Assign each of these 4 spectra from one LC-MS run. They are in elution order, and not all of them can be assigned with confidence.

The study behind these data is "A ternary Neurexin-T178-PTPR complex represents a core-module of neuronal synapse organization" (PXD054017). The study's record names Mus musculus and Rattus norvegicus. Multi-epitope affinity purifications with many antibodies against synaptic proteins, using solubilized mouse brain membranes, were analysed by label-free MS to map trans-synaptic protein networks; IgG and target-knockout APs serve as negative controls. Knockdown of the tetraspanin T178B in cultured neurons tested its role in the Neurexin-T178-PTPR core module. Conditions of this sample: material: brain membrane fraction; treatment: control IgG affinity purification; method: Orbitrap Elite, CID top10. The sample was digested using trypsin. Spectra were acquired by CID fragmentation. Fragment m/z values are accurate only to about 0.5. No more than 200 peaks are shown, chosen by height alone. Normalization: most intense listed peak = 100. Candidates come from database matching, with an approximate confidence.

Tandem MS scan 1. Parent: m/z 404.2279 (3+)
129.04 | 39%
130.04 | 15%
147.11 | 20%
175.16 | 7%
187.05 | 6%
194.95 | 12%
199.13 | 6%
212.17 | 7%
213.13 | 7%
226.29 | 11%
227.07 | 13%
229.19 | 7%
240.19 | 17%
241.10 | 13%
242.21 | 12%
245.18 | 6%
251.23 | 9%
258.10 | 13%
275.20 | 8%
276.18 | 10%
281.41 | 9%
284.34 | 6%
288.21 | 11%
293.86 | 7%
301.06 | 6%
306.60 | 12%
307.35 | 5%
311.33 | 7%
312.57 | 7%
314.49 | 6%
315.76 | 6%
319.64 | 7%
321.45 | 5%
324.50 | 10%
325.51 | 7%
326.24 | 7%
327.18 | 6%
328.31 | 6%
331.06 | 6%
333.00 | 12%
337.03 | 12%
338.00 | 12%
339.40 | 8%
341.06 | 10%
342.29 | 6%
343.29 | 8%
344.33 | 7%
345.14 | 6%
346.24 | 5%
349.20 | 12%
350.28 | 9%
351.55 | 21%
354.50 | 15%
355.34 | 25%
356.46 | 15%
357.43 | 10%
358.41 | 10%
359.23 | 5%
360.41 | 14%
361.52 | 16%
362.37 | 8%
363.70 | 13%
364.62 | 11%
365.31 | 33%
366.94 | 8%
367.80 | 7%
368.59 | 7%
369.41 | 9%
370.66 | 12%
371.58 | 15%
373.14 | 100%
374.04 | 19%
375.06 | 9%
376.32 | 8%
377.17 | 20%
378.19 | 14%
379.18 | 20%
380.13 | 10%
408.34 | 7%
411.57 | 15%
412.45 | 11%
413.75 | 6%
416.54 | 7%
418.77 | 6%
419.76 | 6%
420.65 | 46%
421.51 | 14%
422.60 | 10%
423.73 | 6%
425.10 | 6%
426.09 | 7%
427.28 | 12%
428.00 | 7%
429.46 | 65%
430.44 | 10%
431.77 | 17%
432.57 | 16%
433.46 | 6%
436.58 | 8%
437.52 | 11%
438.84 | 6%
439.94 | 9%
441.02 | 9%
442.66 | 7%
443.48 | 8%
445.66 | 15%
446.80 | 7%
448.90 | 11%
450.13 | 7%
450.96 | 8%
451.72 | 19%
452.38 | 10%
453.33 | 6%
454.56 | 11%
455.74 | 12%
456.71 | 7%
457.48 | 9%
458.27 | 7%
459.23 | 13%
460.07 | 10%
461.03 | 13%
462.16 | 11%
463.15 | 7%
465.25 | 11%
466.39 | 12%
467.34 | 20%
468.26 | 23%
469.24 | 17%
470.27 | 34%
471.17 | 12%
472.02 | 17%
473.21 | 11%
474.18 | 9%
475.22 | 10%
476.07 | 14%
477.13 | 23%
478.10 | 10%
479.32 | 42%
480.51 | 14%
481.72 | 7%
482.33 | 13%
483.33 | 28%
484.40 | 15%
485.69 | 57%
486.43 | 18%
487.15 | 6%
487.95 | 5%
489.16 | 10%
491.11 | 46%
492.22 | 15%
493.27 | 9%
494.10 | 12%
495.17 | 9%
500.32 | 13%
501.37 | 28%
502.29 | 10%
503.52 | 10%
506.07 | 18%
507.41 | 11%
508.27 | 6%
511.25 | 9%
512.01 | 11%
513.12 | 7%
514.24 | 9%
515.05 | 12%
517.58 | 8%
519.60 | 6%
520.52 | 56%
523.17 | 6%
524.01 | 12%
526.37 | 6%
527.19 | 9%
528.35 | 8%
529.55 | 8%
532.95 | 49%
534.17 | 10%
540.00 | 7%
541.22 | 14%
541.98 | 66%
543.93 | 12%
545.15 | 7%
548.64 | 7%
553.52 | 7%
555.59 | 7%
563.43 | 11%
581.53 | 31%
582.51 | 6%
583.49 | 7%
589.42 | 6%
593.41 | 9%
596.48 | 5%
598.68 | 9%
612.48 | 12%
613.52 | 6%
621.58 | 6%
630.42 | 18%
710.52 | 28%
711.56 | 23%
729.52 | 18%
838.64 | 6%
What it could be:
  EE[-18.0106]IKVEKPEK: tentative
  E[-18.0106]EIKVEKPEK: speculative
  EEIKVEKPE[-18.0106]K: speculative
Ion assignments for the first candidate: 373.14 (y3), 429.46 (y7++), 485.69 (y8++), 532.95 (b9++), 129.04 (y1-H2O), 365.31 (y6++), 581.53 (b5), 501.37 (y4), 710.52 (b6), 147.11 (y1), 374.04 (y3 isotope), 729.52 (y6), 630.42 (y5), 482.33 (b4), 276.18 (y2), 502.29 (y4 isotope), 838.64 (b7), 582.51 (b5 isotope)

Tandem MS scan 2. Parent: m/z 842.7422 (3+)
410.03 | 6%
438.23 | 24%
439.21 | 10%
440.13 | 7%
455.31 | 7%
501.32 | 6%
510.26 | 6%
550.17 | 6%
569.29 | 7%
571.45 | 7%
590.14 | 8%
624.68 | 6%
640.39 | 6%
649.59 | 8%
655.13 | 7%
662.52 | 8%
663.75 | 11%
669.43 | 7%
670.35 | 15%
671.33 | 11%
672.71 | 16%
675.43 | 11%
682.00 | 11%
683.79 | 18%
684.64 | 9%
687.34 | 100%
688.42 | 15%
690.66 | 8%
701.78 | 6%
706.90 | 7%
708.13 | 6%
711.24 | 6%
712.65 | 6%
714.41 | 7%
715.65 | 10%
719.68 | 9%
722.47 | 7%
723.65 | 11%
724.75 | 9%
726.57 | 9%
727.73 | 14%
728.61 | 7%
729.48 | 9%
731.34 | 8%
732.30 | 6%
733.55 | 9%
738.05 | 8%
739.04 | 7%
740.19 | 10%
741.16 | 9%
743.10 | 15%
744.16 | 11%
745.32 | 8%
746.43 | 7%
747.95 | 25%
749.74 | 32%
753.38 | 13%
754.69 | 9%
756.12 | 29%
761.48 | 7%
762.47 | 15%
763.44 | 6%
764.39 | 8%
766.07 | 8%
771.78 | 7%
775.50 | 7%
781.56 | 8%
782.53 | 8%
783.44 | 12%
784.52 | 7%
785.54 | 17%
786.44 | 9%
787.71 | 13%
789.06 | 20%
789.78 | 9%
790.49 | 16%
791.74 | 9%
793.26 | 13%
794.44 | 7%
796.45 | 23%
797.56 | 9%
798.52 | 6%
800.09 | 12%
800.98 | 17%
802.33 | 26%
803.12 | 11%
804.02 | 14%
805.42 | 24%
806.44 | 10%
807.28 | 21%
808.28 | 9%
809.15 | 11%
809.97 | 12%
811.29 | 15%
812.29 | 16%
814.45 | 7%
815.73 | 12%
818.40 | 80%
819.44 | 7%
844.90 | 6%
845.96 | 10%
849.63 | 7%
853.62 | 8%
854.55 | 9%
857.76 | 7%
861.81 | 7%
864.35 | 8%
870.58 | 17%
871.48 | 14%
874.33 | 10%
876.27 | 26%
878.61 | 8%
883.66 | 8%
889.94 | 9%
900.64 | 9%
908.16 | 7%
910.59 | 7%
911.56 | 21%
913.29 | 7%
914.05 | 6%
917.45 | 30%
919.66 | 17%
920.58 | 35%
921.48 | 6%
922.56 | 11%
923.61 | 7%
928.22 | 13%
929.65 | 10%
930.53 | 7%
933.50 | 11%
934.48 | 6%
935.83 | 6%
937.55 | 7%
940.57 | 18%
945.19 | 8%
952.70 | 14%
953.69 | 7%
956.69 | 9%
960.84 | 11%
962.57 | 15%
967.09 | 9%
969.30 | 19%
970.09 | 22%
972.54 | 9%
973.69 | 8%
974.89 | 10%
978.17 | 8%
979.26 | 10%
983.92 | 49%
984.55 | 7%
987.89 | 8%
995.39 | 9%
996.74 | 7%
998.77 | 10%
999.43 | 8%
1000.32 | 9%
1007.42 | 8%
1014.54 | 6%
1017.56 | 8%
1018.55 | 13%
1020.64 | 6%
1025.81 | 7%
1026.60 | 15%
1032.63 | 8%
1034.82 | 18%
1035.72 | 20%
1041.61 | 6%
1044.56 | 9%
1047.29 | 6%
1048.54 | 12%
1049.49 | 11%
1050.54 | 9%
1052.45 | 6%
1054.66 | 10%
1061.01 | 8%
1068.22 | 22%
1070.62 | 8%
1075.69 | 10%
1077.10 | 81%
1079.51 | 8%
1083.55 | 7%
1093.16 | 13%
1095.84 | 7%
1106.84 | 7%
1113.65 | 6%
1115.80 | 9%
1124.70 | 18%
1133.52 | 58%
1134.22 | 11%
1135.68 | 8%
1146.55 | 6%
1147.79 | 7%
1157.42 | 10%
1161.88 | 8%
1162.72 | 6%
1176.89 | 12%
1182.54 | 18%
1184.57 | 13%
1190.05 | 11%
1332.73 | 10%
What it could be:
  FIIGESQAGEQPTQTVMPGQVMR plus a sodium ion in place of a proton (+21.982 Da), site not determined: good
Ion assignments: 687.34 (y6), 1077.10 (y20++), 818.40 (y7), 1133.52 (y21++), 983.92 (y18++), 920.58 (b17++), 917.45 (y8), 805.42 (b15++), 940.57 (y17++), 1182.54 (b11), 688.42 (y6 isotope), 1018.55 (y9), 1048.54 (y19++), 1190.05 (y22++), 775.50 (b7), 819.44 (y7 isotope), 1146.55 (y10)

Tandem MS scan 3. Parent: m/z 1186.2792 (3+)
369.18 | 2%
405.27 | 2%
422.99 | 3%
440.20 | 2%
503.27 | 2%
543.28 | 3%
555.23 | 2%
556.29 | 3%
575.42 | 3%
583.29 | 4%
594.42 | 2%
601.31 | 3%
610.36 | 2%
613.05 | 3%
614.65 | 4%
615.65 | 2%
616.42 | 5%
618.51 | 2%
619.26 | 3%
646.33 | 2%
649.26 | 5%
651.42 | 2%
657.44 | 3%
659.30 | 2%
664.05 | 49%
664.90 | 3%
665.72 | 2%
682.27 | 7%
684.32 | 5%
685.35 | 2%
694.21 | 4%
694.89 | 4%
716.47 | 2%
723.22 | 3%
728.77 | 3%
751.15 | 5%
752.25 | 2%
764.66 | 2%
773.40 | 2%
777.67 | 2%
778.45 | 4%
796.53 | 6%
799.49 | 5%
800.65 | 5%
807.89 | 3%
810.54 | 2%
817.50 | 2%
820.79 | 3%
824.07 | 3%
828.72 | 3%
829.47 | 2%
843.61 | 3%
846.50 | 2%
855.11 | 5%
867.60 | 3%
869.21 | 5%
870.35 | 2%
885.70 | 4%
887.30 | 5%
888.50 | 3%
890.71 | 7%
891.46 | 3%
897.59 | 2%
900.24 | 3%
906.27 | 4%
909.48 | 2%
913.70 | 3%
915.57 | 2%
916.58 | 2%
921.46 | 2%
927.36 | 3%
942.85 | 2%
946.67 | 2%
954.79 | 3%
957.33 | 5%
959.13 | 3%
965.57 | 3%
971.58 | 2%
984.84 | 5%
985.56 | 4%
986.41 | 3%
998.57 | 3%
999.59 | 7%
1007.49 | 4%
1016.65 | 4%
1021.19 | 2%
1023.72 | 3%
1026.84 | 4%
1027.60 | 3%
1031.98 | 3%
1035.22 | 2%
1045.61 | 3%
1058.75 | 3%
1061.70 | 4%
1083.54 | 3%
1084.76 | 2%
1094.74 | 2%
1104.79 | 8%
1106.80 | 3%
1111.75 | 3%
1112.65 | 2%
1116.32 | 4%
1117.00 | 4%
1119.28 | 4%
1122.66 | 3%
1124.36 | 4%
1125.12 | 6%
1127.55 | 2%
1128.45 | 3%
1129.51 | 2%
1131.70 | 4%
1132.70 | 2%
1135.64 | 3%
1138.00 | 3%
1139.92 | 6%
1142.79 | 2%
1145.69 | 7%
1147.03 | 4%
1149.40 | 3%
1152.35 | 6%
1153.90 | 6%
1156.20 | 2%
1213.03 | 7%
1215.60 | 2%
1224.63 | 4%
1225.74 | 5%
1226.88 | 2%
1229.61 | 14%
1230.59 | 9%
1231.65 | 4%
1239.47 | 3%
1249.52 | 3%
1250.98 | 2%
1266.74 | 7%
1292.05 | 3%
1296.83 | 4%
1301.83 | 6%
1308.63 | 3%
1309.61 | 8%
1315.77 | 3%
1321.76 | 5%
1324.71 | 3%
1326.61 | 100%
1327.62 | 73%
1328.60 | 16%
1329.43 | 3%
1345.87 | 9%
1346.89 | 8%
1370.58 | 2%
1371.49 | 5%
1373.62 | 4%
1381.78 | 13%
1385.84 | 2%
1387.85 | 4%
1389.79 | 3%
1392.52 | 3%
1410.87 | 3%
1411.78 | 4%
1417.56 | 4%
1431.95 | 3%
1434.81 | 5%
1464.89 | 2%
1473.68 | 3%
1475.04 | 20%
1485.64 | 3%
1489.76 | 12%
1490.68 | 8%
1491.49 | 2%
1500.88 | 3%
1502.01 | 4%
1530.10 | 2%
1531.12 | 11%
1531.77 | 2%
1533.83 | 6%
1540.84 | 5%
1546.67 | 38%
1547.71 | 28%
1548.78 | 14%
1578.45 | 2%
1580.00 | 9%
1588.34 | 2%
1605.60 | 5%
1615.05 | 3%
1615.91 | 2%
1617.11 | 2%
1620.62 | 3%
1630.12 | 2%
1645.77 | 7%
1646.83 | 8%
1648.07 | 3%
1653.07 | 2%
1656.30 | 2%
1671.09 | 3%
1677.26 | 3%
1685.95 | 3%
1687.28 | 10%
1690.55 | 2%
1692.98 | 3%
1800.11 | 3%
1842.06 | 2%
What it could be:
  GKPVDLWAC[+57.0215]GVILYILLVGYPPFWDEDQHR: firm
Calculated monoisotopic mass: 3555.8013 Da; Bonds covered: 13 of 29
Ion assignments: 1326.61 (y10), 1327.62 (y10 isotope), 664.05 (y10++), 1546.67 (y12), 1547.71 (y12 isotope), 1229.61 (y9), 1489.76 (y11), 1531.12 (y25++), 1345.87 (y22++), 1230.59 (y9 isotope), 1646.83 (y13 isotope), 1490.68 (y11 isotope), 1645.77 (y13), 796.53 (b7), 684.32 (y5), 1685.95 (b15), 610.36 (b6), 555.23 (y4), 685.35 (y5 isotope), 440.20 (y3)

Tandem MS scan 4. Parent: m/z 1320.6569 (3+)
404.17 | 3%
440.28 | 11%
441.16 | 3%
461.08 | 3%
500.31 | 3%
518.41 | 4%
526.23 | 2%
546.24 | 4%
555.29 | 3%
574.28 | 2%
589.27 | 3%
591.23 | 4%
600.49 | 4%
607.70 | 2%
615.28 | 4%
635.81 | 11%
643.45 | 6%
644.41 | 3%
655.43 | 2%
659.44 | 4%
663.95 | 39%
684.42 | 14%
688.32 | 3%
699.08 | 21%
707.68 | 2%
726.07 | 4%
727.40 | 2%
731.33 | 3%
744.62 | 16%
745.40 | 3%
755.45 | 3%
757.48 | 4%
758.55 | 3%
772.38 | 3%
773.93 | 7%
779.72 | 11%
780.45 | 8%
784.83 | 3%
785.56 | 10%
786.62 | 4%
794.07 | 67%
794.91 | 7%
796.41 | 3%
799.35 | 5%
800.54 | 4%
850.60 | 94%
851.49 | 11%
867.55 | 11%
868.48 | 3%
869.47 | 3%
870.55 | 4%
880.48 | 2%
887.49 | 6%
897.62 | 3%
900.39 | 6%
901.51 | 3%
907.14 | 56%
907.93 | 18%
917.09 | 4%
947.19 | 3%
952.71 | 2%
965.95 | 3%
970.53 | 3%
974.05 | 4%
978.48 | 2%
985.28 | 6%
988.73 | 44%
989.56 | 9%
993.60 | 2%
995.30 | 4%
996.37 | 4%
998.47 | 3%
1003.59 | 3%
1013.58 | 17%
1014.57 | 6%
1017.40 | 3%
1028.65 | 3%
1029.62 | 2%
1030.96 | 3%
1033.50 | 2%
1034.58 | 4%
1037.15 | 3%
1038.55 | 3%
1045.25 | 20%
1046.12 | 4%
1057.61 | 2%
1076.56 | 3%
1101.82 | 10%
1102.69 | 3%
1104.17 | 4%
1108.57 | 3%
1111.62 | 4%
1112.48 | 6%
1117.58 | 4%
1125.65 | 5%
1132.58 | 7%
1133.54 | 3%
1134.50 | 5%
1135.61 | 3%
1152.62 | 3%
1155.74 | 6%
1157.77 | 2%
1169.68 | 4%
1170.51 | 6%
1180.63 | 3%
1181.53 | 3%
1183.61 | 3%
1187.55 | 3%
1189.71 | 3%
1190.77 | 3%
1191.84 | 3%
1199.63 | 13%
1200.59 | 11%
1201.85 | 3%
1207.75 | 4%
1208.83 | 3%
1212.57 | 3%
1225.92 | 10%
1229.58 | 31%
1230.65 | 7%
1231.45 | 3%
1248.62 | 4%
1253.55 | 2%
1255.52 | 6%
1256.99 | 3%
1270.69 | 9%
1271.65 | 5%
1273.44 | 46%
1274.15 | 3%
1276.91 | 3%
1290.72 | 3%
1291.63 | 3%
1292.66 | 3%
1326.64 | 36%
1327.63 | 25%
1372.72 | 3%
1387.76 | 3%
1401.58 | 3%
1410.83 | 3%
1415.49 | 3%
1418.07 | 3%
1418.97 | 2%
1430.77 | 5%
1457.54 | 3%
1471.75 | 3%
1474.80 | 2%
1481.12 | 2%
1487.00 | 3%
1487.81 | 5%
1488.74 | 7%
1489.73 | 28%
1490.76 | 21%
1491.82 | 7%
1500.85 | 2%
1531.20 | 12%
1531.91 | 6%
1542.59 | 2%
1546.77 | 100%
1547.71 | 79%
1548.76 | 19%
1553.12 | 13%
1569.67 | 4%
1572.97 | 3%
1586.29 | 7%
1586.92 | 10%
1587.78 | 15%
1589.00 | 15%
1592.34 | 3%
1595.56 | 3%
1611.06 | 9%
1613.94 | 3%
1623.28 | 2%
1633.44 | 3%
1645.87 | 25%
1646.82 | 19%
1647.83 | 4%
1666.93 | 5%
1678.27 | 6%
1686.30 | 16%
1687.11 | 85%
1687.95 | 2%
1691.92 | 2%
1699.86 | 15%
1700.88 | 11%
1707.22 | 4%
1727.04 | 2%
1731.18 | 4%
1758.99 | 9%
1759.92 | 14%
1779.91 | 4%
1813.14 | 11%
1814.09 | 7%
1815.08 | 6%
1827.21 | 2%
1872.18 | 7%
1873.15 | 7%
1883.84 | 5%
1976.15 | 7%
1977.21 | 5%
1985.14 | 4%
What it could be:
  [+27.9949]-DPYGKPVDLWAC[+57.0215]GVILYILLVGYPPFWDEDQHR: tentative
Ion assignments: 1546.77 (y12), 850.60 (b15++), 1547.71 (y12 isotope), 794.07 (b14++), 907.14 (b16++), 1273.44 (y32+++), 988.73 (b17++), 663.95 (y10++), 1326.64 (y10), 1229.58 (y9), 1489.73 (y11), 1327.63 (y10 isotope), 1645.87 (y13), 1490.76 (y11 isotope), 1045.25 (b18++), 1646.82 (y13 isotope), 1013.58 (b9), 744.62 (b13++), 1686.30 (y28++), 1699.86 (b15), 684.42 (y5), 1199.63 (b10), 1531.20 (y25++), 440.28 (y3), 635.81 (b11++), 1700.88 (b15 isotope), 1200.59 (b10 isotope), 1586.92 (b14), 1101.82 (b19++), 785.56 (b7), 1270.69 (b11), 1758.99 (y14), 1230.65 (y9 isotope), 1132.58 (y8), 1014.57 (b9 isotope), 900.39 (b8), 1271.65 (b11 isotope), 1487.81 (b13), 799.35 (y6), 1430.77 (b12), 1985.14 (y16), 786.62 (b7 isotope), 555.29 (y4), 404.17 (b3), 441.16 (y3 isotope), 901.51 (b8 isotope), 1471.75 (y11-H2O), 589.27 (b5), 1133.54 (y8 isotope)